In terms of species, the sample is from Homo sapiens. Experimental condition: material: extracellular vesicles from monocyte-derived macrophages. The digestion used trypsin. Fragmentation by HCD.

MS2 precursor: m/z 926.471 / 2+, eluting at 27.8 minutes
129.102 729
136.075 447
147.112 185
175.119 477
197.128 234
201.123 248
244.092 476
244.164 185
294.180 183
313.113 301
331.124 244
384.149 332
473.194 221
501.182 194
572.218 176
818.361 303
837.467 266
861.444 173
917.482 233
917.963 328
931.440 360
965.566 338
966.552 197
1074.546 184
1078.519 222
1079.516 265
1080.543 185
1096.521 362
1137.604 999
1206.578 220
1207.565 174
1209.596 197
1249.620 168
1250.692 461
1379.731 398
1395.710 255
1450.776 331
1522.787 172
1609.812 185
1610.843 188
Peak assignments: 136.075 = imm. Y, 175.119 = y1, 244.092 = b2, 313.113 = b3-H2O, 331.124 = b3, 384.149 = b4-H2O, 473.194 = b5, 837.467 = y6, 917.963 = precursor-NH3++, 965.566 = y7, 1137.604 = y9, 1250.692 = y10, 1379.731 = y11, 1450.776 = y12
Possible sequences:
1) DQSAAEIGDKSWLYLR [0.90]
PTMs: none
Elemental formula: C82H126N22O27
Calculated mass: 1850.9163 Da
Matched intensity: 48%
Bond coverage: 9 of 15
Measured neutral mass: 1850.927 Da